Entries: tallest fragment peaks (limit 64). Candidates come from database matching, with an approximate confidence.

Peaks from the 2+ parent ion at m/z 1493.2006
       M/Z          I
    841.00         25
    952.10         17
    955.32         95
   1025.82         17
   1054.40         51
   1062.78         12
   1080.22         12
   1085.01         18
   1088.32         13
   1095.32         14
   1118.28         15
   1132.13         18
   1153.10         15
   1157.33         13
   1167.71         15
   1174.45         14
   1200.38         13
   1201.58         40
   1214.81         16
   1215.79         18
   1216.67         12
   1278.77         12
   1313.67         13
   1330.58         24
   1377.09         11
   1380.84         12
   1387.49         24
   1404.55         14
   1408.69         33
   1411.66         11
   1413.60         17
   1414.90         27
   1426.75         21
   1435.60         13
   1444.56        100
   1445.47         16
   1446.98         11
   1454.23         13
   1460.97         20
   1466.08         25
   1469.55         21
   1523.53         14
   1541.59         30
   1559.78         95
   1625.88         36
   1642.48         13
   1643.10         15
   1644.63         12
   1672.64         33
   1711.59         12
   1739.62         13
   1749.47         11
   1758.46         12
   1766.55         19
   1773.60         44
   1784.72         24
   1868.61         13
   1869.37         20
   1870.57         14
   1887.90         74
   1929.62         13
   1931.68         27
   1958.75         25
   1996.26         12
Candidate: GVTGTVYEYGANTIDGGEFVNFQQYAGK, strong
Molecular formula: C134H193N33O45 | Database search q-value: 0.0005 | From protein: Glutathione peroxidase 6 (Gpx6, Q91WR8) | Protein positions: 35-62 | Stretches of unproven order: G1-G10, N21-K28
Peak assignments: 1444.56 (y13), 955.32 (y8), 1559.78 (y14), 1887.90 (y17), 1054.40 (y9), 1773.60 (y16), 1201.58 (y10), 1672.64 (y15), 1408.69 (b14-H2O), 1541.59 (b15), 1931.68 (b19), 1958.75 (y18), 1330.58 (y11), 1387.49 (y12), 1784.72 (b18), 1766.55 (b18-H2O), 1445.47 (y13 13C), 1523.53 (b15-H2O), 1313.67 (b13)

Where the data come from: Protease used: trypsin. Instrument: Orbitrap Fusion Lumos; fragmentation: CID. Low-resolution MS/MS; allow 0.5 m/z on fragment masses.